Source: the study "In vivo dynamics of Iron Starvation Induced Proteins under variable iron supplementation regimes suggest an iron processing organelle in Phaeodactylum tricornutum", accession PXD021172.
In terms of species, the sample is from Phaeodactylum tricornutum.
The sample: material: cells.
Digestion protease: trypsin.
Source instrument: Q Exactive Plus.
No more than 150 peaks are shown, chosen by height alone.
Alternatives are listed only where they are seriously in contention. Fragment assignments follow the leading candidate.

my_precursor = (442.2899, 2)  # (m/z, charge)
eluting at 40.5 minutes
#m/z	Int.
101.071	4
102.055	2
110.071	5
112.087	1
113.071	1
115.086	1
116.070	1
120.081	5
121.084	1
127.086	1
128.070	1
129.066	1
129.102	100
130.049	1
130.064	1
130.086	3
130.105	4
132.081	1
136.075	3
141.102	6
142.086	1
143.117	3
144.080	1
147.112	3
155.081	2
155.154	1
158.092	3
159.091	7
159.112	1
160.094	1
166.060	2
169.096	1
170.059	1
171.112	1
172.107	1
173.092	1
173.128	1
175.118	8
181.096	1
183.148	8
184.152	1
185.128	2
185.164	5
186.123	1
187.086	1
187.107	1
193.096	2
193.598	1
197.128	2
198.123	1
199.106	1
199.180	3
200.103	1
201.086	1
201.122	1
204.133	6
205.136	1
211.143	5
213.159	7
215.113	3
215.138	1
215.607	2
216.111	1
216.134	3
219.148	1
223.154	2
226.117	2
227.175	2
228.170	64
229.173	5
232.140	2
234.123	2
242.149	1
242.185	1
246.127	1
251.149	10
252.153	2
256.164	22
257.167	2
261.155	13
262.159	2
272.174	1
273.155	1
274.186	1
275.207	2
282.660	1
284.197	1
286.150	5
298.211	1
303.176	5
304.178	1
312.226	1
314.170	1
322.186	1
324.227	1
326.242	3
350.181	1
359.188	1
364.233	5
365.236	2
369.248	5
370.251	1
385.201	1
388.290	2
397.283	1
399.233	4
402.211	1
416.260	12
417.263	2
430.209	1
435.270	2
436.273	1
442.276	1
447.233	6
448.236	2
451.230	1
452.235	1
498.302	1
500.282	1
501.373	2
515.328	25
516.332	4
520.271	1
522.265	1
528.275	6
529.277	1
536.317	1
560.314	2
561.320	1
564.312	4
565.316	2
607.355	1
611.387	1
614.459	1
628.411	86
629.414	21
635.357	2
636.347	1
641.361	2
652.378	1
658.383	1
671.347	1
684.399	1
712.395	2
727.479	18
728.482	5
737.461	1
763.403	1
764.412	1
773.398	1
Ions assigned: 129.102: a1; 628.411: y6; 228.170: a2; 515.328: y5; 256.164: b2; 629.414: y6 13C; 727.479: y7; 416.260: y4; 175.118: y1; 213.159: internal-VI; 728.482: y7 13C; 185.164: internal-VI-CO; 229.173: a2 13C; 303.176: y3; 286.150: y3-NH3; 369.248: b3; 101.071: internal-AG-CO; 516.332: y5 13C; 399.233: y4-NH3; 158.092: y1-NH3; 326.242: internal-IVL; 215.113: y2-NH3; 185.128: internal-LA; 232.140: y2; 257.167: b2 13C; 417.263: y4 13C; 129.066: internal-AG; 112.087: immonium R-NH3; 611.387: y6-NH3; 312.226: internal-VIV; 284.197: internal-VLA; 304.178: y3 13C; 242.149: internal-LAG; 498.302: y5-NH3; 370.251: b3 13C
Likeliest peptide: [Carbamidomethyl]-VVIVLAGR 85%
Elemental formula: C40H74N12O10
Calculated monoisotopic mass: 882.5651 Da
Error: +0.2 ppm
Bond coverage: 7 of 7
Protein: KOW domain-containing protein (PHATRDRAFT_17846, B7FQQ4)